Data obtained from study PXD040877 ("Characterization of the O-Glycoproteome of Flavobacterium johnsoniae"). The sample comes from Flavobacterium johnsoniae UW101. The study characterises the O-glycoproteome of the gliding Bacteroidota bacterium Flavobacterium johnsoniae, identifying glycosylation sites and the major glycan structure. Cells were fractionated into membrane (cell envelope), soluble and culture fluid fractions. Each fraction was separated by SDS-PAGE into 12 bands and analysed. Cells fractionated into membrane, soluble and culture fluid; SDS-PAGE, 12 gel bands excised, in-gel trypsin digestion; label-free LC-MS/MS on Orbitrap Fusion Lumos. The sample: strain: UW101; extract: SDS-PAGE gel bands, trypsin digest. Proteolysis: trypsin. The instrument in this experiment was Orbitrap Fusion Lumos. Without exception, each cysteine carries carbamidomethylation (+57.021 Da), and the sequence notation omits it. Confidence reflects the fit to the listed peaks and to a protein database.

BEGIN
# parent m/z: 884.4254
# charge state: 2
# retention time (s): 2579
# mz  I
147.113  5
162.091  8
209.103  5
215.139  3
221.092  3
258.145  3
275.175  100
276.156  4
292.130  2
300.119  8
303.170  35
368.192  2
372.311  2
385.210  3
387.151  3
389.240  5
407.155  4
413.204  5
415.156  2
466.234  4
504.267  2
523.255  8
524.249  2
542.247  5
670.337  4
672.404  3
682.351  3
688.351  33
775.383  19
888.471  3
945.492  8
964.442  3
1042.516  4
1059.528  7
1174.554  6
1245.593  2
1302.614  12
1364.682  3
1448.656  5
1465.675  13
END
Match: [+26.0157]-YLYGADNGLSPSDIEK, 80%; or something unlisted, 20%
Precursor neutral mass: 1766.836 Da
Fragment ions: 147.113 -> y1 | 162.091 -> a1 | 221.092 -> int YG | 258.145 -> y2-H2O | 275.175 -> a2 | 276.156 -> y2 | 292.130 -> int YGA | 300.119 -> int PSD | 303.170 -> b2 | 385.210 -> int LSPS | 387.151 -> int SPSD | 389.240 -> y3 | 407.155 -> int YGAD | 413.204 -> int PSDI | 466.234 -> b3 | 504.267 -> y4 | 523.255 -> b4 | 542.247 -> int PSDIE | 670.337 -> y6-H2O | 688.351 -> y6 | 775.383 -> y7 | 888.471 -> y8 | 945.492 -> y9 | 1042.516 -> y10-NH3 | 1059.528 -> y10 | 1174.554 -> y11 | 1245.593 -> y12 | 1302.614 -> y13 | 1448.656 -> y14-NH3 | 1465.675 -> y14